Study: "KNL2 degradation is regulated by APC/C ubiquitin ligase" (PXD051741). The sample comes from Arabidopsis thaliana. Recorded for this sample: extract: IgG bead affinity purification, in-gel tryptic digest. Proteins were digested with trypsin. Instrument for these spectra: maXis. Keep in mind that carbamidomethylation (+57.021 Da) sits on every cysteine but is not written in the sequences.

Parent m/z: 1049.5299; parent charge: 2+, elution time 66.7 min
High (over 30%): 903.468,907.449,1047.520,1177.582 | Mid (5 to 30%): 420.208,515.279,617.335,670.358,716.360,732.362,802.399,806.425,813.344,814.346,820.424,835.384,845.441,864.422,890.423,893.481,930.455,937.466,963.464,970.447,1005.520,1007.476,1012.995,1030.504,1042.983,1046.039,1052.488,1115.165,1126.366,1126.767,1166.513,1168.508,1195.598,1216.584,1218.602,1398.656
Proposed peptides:
1. FGNSTFLIDSIPVAEFQGR | 60%
Fragment annotation: {"903.468": "y8", "1177.582": "b11-H2O", "1218.602": "y11", "1195.598": "b11", "806.425": "y7"}